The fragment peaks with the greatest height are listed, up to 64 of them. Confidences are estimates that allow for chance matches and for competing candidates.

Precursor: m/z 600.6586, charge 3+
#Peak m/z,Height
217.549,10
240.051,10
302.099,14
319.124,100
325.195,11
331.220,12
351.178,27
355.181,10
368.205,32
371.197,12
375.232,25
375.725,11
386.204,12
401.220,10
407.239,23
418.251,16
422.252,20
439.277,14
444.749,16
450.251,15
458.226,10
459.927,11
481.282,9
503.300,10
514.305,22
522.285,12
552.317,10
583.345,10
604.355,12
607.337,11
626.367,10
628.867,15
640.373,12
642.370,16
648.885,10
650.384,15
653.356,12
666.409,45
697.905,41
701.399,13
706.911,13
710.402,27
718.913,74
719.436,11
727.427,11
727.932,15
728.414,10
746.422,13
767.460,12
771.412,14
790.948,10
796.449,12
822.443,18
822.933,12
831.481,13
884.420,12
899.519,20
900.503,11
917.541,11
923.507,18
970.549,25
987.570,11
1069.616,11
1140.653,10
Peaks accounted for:
y2 +RR: 331.220
y3 +S: 418.251
y8: 987.570
y12 2+: 727.427
b7: 884.420
y4-NH3: 514.305
y5-NH3: 642.370
y6-NH3: 771.412
y8-NH3: 970.549
y9-NH3: 1069.616
y12-NH3 2+: 718.913
a2: 319.124
int PNR: 368.205
int KEQ: 386.204
int EQIS: 458.226
int PNRVAK: 666.409
y12 2+ iso1: 727.932
Match: C(cam)WPNRVAKEQISRR [0.90]
Modified residues: carbamidomethylation on C1 | Chemical formula: C76H126N28O21S | Calculated mass: 1798.9373 Da | Error: +9.2 ppm | Explained intensity: 40% | Protein: NAD-dependent protein deacetylase sirtuin-1 (SIRT1, Q96EB6) | Position in protein: 623-636

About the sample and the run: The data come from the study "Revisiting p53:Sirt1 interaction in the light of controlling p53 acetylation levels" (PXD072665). Derived from Homo sapiens. Experimental condition: material: recombinant Sirt1; treatment: DSBU cross-linking; extract: AspN and trypsin digest. Digestion: trypsin.